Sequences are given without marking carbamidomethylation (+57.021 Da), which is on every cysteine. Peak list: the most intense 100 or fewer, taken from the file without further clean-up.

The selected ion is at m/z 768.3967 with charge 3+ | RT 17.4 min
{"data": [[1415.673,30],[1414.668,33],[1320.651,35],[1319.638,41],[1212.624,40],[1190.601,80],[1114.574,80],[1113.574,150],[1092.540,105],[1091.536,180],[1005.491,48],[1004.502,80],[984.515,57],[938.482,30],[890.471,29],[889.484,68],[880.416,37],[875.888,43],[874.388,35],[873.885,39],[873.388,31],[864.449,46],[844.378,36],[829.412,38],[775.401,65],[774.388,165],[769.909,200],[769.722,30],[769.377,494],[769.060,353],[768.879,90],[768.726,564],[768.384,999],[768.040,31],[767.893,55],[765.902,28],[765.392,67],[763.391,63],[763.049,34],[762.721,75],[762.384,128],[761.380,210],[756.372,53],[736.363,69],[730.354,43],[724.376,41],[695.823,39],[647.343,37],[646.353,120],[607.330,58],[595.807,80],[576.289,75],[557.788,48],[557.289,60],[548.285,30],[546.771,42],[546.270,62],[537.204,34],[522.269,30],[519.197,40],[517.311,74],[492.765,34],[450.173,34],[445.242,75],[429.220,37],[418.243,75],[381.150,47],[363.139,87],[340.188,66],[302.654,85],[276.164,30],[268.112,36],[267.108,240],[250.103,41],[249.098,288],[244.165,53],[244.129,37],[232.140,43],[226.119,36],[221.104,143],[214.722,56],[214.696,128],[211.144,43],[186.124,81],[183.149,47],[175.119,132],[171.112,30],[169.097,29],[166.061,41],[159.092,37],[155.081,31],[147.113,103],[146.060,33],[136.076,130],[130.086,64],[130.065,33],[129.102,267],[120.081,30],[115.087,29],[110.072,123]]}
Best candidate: ASNRFPTPLEVSDKDEVSVGR, firm, 99%
Chemical formula: C98H159N29O35 | Mass error: +5.6 ppm | Intensity explained: 31% | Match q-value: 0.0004 | Taxon: Brachypodium distachyon | Measured neutral mass: 2302.168 Da
Interpreted peaks:
- immonium F, 120.081
- y1+, 175.119
- internal-SVG-H2O, 226.119
- y2+, 232.140
- internal-SVG, 244.129
- internal-PLE, 340.188
- y4+, 418.243
- b4+, 429.220
- y8++, 445.242
- b9++, 492.765
- y5+, 517.311
- y10++, 546.270
- y10++ isotope, 546.771
- b10-H2O++, 548.285
- b10++, 557.289
- b10++ isotope, 557.788
- b5+, 576.289
- y11++, 595.807
- y6+, 646.353
- b7-H2O+, 756.372
- y7+, 761.380
- y7+ isotope, 762.384
- y7+ 2nd isotope, 763.391
- y14++, 765.392
- b7+, 774.388
- b15++, 829.412
- y16++, 864.449
- y8+, 889.484
- b9+, 984.515
- y9+, 1004.502
- y10+, 1091.536
- y10+ isotope, 1092.540
- b10+, 1113.574
- b10+ isotope, 1114.574
- y11+, 1190.601
- b11+, 1212.624
- y12+, 1319.638
- y12+ isotope, 1320.651

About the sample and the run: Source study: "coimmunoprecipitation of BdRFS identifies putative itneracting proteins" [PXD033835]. Taxonomy: Brachypodium distachyon. Experimental condition: material: leaf; health: healthy; extract: co-immunoprecipitation eluate, in-gel trypsin digest. The protein sample was treated with trypsin for digestion. The measurements used Q Exactive HF as the mass spectrometer and HCD for fragmentation.